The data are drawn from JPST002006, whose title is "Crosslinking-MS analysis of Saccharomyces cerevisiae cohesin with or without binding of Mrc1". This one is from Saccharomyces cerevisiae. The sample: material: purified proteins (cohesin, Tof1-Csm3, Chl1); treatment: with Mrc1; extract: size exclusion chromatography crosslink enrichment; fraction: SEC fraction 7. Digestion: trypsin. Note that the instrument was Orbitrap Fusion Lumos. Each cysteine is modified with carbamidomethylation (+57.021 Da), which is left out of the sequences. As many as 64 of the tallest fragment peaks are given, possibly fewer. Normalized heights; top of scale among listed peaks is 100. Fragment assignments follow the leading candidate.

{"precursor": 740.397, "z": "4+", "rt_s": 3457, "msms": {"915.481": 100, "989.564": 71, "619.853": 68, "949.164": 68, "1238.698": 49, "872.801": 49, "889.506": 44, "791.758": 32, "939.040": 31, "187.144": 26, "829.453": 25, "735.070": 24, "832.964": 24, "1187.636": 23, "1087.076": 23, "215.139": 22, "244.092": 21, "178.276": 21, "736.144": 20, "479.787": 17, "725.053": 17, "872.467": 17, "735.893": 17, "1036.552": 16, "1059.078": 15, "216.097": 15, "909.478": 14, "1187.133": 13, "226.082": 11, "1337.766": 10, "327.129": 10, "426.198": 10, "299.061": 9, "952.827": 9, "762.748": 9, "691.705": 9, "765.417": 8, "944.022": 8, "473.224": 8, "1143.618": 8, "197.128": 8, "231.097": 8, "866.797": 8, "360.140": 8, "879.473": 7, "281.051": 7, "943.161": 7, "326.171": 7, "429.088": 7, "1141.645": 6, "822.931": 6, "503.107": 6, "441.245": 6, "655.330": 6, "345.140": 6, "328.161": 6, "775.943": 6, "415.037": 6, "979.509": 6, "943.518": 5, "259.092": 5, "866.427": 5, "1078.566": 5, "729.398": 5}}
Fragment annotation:
y8²⁺	479.787
y10 +ND	1187.636
y13²⁺ +TQL	765.417
y14²⁺ +D	822.931
y15²⁺ +L	879.473
y16²⁺ +K	943.518
y18²⁺ +GE	1036.552
y19²⁺ +T	1087.076
y19³⁺	725.053
y20²⁺ +I	1143.618
y20³⁺	762.748
y21²⁺ +S	1187.133
y21³⁺	791.758
y22³⁺ +L	829.453
y23³⁺ +E	872.467
y24³⁺ +E	915.481
y25³⁺ +T	949.164
b2 +IT	215.139
b4 +EE	473.224
y19-NH3²⁺	1078.566
b2-H2O	197.128
b3-H2O	326.171
b6-H2O	655.330
a2	187.144
prec-H2O⁴⁺	735.893
prec-NH3⁴⁺	736.144
internal NE-CO	216.097
internal NE-H2O	226.082
internal TE	231.097
internal NE	244.092
internal EE	259.092
internal DTQ-H2O	327.129
internal DTQ	345.140
internal TEE	360.140
y23³⁺ isotope	872.801
y16²⁺ isotope	944.022
Candidate: ITEELSITGEKLDTQLNDLRVSLNEK
Certainty: near certain
Calculated mass: 2957.5557 Da
Intensity explained: 57%
Backbone bonds with an ion: 14 of 25
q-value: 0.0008
Protein: Structural maintenance of chromosomes protein 1 (SMC1, P32908)
Location: 435-460
Measured neutral mass: 2957.559 Da
Order not shown by the fragments: G9-E10, T14-L16, N17-D18, L19-K26